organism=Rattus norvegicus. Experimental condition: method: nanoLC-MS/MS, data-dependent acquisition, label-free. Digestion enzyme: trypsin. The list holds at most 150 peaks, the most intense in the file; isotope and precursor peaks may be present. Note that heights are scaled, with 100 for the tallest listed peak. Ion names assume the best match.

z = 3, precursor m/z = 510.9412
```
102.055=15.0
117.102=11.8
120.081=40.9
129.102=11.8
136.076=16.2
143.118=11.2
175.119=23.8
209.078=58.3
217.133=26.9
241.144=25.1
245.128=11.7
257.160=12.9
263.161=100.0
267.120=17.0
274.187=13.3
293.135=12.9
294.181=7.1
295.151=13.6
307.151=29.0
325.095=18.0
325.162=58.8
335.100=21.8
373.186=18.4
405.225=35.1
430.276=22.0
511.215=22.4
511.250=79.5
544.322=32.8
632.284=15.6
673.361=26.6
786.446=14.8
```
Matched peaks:
y1 +R	175.12
y2 +V	274.19
y4 +GV	430.28
y5 +N	544.32
y6 +E	673.36
y7 +L	786.45
b6	632.28
y2-NH3	257.16
PFAG internal	373.19
immonium E	102.06
immonium F	120.08
Assignment: VC[Carbamidomethyl]PFAGILENGVVR 99%
Modified residues: carbamidomethylation on C2; Formula: C68H111N19O19S; Share of listed intensity explained: 29%; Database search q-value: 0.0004; Protein's organism: Rattus norvegicus; Stretches of unproven order: V1-G6, G11-V12